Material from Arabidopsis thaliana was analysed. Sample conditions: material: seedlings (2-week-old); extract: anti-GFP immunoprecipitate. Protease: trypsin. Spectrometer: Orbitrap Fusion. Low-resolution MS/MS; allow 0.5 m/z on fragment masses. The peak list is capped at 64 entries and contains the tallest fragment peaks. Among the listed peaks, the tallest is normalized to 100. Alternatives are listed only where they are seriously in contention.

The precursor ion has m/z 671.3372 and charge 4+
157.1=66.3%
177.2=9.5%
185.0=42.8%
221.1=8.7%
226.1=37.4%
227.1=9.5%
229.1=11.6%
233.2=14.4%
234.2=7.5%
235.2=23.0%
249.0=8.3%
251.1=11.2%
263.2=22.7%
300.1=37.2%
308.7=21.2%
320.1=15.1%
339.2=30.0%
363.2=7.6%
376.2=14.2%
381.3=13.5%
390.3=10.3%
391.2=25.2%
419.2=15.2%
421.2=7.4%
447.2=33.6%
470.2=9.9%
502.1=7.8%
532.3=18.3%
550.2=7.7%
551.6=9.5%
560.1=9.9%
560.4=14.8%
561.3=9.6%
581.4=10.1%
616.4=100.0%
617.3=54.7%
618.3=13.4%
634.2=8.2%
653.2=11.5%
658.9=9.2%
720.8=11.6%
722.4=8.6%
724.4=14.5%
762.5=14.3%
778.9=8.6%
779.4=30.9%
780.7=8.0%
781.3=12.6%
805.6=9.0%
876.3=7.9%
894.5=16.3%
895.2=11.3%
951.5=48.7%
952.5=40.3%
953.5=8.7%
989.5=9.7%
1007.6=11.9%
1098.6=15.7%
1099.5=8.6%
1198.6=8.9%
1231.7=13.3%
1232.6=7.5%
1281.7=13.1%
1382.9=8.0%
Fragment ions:
391.2,y3
616.4,y5
308.7,y5 2+
779.4,y6
390.3,y6 2+
894.5,y7
951.5,y8
1098.6,y9
550.2,y9 2+
185.0,b2
300.1,b3
447.2,b4
560.4,b5
1281.7,b11
895.2,b16 2+
502.1,y4-NH3
762.5,y6-NH3
876.3,y7-H2O
157.1,a2
419.2,a4
1099.5,y9 isotope
Sequence: ALDFILGWHLDTTTFGDYPQIMK
Confidence in the match: firm, 99%
PTMs: none
Elemental formula: C126H184N28O35S
Mass error: -0.1 ppm
Share of listed intensity explained: 48%
Backbone bonds with an ion: 11 of 22
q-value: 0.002
Observed mass: 2681.320 Da
Stretches of unproven order: A1-L2, L6-D11, P19-Q20, I21-K23